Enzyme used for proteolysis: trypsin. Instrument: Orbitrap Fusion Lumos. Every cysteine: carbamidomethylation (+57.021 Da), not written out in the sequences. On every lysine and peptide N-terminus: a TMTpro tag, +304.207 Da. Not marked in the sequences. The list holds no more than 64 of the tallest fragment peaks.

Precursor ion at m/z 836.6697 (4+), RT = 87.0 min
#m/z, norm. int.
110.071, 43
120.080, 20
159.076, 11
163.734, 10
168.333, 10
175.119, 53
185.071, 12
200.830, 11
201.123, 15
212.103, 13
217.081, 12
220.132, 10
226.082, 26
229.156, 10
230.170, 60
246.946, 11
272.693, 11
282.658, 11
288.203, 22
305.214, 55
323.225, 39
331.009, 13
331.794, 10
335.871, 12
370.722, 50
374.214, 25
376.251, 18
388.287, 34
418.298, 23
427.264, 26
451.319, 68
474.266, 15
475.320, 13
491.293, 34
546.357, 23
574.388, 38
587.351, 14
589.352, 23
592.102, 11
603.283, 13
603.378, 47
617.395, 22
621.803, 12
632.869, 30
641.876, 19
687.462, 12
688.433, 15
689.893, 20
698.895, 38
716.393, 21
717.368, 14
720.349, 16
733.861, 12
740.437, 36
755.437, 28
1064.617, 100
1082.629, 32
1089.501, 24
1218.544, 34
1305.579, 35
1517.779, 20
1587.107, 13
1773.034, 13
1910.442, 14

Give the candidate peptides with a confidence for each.
1. AVQHLQTISNLSENQASEEEDELGELR, probability 99%

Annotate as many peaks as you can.
y1	175.119
y2	288.203
y4	474.266
y5	587.351
y6	716.393
y9	1089.501
y10	1218.544
y11	1305.579
b1	376.251
b2	475.320
b3	603.378
b4	740.437
b4++	370.722
b5++	427.264
b6++	491.293
b7	1082.629
b9++	641.876
b10++	698.895
b11++	755.437
b7-H2O	1064.617
b8-H2O++	589.352
b9-H2O++	632.869
b10-H2O++	689.893
AS internal	159.076
IS internal	201.123
SE internal	217.081
Imm-H	110.071
tag ion	305.214

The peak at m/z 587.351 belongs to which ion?
m/z: 587.351 | Ion: y5 | Description: the last 5 residues (LGELR), charge 1+

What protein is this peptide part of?
Protein phosphatase 1 regulatory subunit 1B (Ppp1r1b, Q60829), residues 81 to 107.

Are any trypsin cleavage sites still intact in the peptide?
Zero missed sites.

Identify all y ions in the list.
y1, y2, y4, y5, y6, y9, y10 and y11.